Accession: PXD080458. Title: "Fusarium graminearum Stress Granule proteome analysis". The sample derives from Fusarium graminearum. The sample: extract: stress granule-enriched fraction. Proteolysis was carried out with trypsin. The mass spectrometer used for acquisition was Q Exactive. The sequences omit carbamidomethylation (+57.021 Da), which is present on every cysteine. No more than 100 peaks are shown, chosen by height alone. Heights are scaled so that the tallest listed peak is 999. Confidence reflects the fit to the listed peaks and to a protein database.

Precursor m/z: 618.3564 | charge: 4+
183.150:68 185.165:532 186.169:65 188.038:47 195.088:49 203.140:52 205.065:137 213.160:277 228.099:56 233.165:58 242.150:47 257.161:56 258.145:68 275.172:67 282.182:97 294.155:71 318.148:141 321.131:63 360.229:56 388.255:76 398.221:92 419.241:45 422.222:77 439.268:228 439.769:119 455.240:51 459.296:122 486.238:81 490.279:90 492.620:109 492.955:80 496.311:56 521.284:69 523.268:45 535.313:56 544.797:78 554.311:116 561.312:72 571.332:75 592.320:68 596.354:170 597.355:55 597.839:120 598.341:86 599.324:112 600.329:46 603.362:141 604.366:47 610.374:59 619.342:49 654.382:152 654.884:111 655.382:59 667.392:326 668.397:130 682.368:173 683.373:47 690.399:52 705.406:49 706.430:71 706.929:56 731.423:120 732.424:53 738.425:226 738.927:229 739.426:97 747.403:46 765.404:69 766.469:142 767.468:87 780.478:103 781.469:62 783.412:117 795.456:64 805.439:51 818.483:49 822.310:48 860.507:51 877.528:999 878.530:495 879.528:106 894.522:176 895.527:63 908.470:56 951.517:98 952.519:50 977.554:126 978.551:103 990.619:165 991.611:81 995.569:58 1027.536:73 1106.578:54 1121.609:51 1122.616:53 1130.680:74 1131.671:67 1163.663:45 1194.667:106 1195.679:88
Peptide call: VLFIHGVQTPALGM(+15.99)LPLAHALQK
Conf.: 0.99
Could also be: nothing close
Modified residues: oxidation on M14; Explained intensity: 74%; Backbone bonds with an ion: 16 of 22; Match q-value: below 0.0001; Precursor neutral mass: 2469.396 Da
Assignments: 185.17 [a2]; 186.17 [a2 13C]; 195.09 [internal HG]; 205.07 [internal GM(+15.99)]; 213.16 [b2]; 242.15 [internal LQ]; 257.16 [y2-H2O]; 258.15 [y2-NH3]; 275.17 [y2]; 282.18 [internal PAL]; 294.16 [internal HGV]; 318.15 [internal LGM(+15.99)]; 360.23 [b3]; 388.26 [y3]; 398.22 [internal FIH]; 419.24 [internal PLAH]; 439.27 [y8(2+)]; 439.77 [y8(2+) 13C]; 455.24 [internal FIHG]; 459.30 [y4]; 486.24 [internal PALGM(+15.99)]; 490.28 [internal PLAHA]; 492.62 [y14(3+)]; 492.96 [y14(3+) 13C]; 596.35 [y5]; 597.36 [y5 13C]; 597.84 [y11(2+)]; 598.34 [y11(2+) 13C]; 599.32 [internal PALGM(+15.99)L]; 600.33 [internal PALGM(+15.99)L 13C]; 603.36 [internal PLAHAL]; 604.37 [internal PLAHAL 13C]; 610.37 [b5]; 654.38 [y12(2+)]; 654.88 [y12(2+) 13C]; 655.38 [y12(2+) 13C2]; 667.39 [b6]; 668.40 [b6 13C]; 706.43 [y14-CH4SO(2+)]; 706.93 [y14-CH4SO(2+) 13C]; 738.43 [y14(2+)]; 738.93 [y14(2+) 13C]; 739.43 [y14(2+) 13C2]; 766.47 [b7]; 767.47 [b7 13C]; 780.48 [y7]; 860.51 [y8-NH3]; 877.53 [y8]; 878.53 [y8 13C]; 879.53 [y8 13C2]; 894.52 [b8]; 895.53 [b8 13C]; 977.55 [b9-H2O]; 978.55 [b9-H2O 13C]; 990.62 [y9]; 995.57 [b9]; 1163.66 [b11]; 1194.67 [y11]; 1195.68 [y11 13C]